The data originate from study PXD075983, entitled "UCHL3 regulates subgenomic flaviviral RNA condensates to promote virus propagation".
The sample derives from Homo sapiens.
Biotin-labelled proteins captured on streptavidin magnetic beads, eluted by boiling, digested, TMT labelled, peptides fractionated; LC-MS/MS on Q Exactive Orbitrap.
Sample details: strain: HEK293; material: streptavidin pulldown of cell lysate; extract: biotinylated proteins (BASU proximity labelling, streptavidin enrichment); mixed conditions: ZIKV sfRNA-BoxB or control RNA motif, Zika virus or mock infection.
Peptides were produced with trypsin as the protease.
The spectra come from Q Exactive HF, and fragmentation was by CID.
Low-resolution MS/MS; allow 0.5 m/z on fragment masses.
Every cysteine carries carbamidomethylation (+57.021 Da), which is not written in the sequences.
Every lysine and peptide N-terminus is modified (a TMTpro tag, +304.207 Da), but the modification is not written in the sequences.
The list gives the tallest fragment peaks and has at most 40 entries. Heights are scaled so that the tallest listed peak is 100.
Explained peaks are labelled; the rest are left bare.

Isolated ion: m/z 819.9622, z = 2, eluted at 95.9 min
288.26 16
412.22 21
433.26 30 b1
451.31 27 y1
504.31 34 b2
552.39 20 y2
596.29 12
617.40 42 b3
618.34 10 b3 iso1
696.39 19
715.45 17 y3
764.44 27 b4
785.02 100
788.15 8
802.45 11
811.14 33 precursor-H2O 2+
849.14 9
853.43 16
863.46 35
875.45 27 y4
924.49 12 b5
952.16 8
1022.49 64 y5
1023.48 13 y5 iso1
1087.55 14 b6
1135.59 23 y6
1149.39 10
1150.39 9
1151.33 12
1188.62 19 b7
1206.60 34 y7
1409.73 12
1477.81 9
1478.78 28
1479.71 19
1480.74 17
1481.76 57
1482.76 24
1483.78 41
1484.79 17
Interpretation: QAIFCYTK [0.99]
Modified residues: only the fixed ones
Precursor error: +0.1 ppm
Matched intensity: 47%
From protein: General transcription factor 3C polypeptide 3 (GTF3C3, Q9Y5Q9)
Protein positions: 235-242
Organism: Homo sapiens
Precursor neutral mass: 1637.910 Da
Order taken from the database: none